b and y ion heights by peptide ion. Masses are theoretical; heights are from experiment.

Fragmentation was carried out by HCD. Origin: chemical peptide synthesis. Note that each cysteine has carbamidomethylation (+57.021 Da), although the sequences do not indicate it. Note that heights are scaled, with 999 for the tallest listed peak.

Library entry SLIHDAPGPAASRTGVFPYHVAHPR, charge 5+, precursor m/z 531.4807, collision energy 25
```text
  175.119(9) = y1
  201.123(94) = b2
  272.172(33) = y2
  283.650(18) = b5++
  290.172(17) = y5++
  319.169(70) = b6++
  326.175(16) = y8+++
  358.701(102) = y6++
  367.695(74) = b7++
  375.198(11) = y9+++
  396.206(154) = b8++
  409.231(48) = y3
  440.233(10) = y7++
  444.732(59) = b9++
  451.266(38) = b4
  480.268(195) = y4
  488.759(110) = y8++
  541.955(109) = y14+++
  559.285(13) = b12++
  562.293(43) = y9++
  565.634(509) = y15+++
  566.293(302) = b5
  579.336(122) = y5
  589.313(645) = y16+++
  621.664(999) = y17+++
  637.330(659) = b6
  637.336(659) = b13++
  640.671(785) = y18+++
  673.022(266) = y19+++
  696.701(16) = y20+++
  716.395(50) = y6
  735.043(60) = y21+++
  765.905(26) = b16++
  791.405(552) = b8
  847.947(14) = y15++
  883.466(14) = y16++
  976.511(13) = y8
```

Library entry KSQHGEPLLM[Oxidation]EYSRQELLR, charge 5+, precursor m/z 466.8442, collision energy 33
```text
  175.119(741) = y1
  201.147(13) = y3++
  216.134(11) = b2
  223.110(25) = b6+++
  241.130(37) = b4++
  269.640(43) = b5++
  288.203(260) = y2
  334.162(187) = b6++
  344.193(23) = b3
  382.688(785) = b7++
  401.287(190) = y3
  407.748(53) = y6++
  439.230(999) = b8++
  451.264(729) = y7++
  481.252(87) = b4
  485.254(14) = y11+++
  495.772(462) = b9++
  530.330(91) = y4
  532.796(736) = y8++
  538.273(50) = b5
  555.299(45) = y13+++
  569.290(61) = b10++
  597.317(986) = y9++
  598.314(259) = y14+++
  617.321(30) = y15+++
  633.811(16) = b11++
  658.388(60) = y5
  667.316(160) = b6
  670.835(243) = y10++
  727.377(30) = y11++
  764.369(30) = b7
  877.453(99) = b8
  990.537(14) = b9
```

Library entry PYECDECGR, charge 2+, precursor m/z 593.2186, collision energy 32
```text
  175.119(208) = y1
  232.140(81) = y2
  261.123(419) = b2
  390.166(143) = b3
  392.171(150) = y3
  521.214(150) = y4
  636.241(135) = y5
  796.271(372) = y6
  925.314(999) = y7
  1088.377(510) = y8
```